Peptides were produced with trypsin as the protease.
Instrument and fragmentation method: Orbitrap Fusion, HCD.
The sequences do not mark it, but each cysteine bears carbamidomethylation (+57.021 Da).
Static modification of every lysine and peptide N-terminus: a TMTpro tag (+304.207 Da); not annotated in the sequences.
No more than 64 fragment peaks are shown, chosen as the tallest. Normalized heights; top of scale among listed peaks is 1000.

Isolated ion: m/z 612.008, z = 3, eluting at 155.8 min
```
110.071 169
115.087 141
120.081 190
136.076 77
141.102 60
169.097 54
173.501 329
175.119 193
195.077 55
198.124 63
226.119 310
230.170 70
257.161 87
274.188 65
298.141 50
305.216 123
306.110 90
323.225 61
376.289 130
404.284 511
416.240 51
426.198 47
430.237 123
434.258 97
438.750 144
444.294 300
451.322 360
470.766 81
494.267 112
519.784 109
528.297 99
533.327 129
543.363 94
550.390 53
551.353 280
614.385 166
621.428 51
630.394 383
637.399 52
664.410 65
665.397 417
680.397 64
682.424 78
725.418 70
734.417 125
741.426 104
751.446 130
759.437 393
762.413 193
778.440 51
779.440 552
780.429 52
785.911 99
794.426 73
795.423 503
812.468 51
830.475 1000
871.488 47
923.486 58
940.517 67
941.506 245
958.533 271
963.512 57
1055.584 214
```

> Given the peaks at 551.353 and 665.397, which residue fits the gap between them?
With a residue mass of 114.043, asparagine (N) matches the gap of 114.044.

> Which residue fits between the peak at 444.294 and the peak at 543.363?
Delta = 99.069; match: valine (V) (residue mass 99.068).

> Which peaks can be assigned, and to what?
175.119 is y1, 274.188 is y2, 444.294 is y4, 543.363 is y5, 630.394 is y6, 759.437 is y7, 830.475 is y8, 958.533 is y9, 1055.584 is y10, 528.297 is y10^2+, 404.284 is b1, 551.353 is b2, 665.397 is b3, 779.440 is b4, 257.161 is y2-NH3, 741.426 is y7-H2O, 812.468 is y8-H2O, 940.517 is y9-H2O, 941.506 is y9-NH3, 470.766 is y9-H2O^2+, 519.784 is y10-NH3^2+, 762.413 is b4-NH3, 376.289 is a1, 637.399 is a3, 751.446 is a4, 198.124 is int(PQ-CO), 226.119 is int(PQ), 426.198 is int(PQAE), 120.081 is immonium F, 305.216 is whole tag

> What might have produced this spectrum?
{"VFNNPQAESVGIVR": "high, 99%"}
Probably co-isolated: EVFDPAEQYK, 3+, precursor 612.00. Ions: 451.322 is y1, 533.327 is b2, 614.385 is y2, 680.397 is b3, 795.423 is b4, 871.488 is y4, 963.512 is b6